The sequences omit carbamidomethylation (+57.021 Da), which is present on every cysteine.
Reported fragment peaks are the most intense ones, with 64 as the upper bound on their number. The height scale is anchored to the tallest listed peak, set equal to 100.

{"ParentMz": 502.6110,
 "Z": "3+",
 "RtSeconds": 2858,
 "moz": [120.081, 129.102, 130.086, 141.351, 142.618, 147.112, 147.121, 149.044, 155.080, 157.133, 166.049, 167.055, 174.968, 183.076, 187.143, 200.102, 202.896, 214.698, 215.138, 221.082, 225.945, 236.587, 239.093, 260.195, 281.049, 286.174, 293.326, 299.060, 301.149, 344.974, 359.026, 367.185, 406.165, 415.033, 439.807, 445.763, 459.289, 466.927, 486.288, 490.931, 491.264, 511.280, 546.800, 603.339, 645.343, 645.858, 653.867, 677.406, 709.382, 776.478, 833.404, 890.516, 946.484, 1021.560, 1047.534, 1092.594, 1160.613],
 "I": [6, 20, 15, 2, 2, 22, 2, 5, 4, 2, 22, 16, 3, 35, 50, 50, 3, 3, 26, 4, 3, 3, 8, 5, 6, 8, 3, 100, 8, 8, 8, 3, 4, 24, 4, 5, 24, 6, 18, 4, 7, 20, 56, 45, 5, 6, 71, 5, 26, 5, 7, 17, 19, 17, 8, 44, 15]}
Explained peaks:
| m/z | ion |
|---|---|
| 147.112 | y1 +K |
| 260.195 | y2 +L |
| 677.406 | y5 +RNF |
| 776.478 | y6 +V |
| 890.516 | y7 +N |
| 445.763 | y7²⁺ |
| 1021.560 | y8 +M |
| 511.280 | y8²⁺ |
| 1092.594 | y9 +A |
| 546.800 | y9²⁺ |
| 603.339 | y10²⁺ +L |
| 653.867 | y11²⁺ +T |
| 200.102 | b2 +AQ |
| 301.149 | b3 +T |
| 129.102 | y1-H2O |
| 130.086 | y1-NH3 |
| 709.382 | y12-NH3²⁺ |
| 183.076 | b2-NH3 |
| 187.143 | int TL-CO |
| 215.138 | int TL |
| 286.174 | int TLA |
| 120.081 | immonium F |
Top hit: AQTLAMNVRNFLK (near certain)
Modifications: none | Chemical formula: C66H112N20O18S | Theoretical neutral mass: 1504.8184 Da | Precursor error: -4.8 ppm | Intensity explained: 61% | Backbone bonds with an ion: 9 of 12 | From protein: MHC class I polypeptide-related sequence A (MICA, Q29983) | Location: 158-170 | Organism: Homo sapiens | Neutral mass: 1504.811 Da | Stretches of unproven order: A1-Q2, R9-F11

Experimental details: The specimen is from Homo sapiens. The proteins underwent trypsin digestion. Fragmentation by HCD.